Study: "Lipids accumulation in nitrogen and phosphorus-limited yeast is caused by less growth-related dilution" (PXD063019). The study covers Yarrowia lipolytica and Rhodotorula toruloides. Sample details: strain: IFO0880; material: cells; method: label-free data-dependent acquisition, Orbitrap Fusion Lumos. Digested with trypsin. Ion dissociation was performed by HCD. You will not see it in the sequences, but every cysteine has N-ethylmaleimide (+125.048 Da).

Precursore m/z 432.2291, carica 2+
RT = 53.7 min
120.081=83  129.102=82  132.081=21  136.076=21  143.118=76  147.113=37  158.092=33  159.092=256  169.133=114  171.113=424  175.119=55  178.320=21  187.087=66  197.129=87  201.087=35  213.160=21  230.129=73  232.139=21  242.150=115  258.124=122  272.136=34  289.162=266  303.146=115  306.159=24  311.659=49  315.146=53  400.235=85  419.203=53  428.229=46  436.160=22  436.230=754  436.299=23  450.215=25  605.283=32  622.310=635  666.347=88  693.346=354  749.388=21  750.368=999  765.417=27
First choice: LGAWFGGR (secure, 99%)
Mods: none
Elemental formula: C41H58N12O9
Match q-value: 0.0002
Order taken from the database: none
Fragment ions:
175.12,y1
232.14,y2
289.16,y3
436.23,y4
622.31,y5
311.66,y5(2+)
693.35,y6
750.37,y7
171.11,b2
242.15,b3
428.23,b4
158.09,y1-17
272.14,y3-17
419.20,y4-17
605.28,y5-17
303.15,y5-17(2+)
143.12,a2
400.24,a4
230.13,int AW-28
258.12,int AW
315.15,int GAW
120.08,imm. F
159.09,imm. W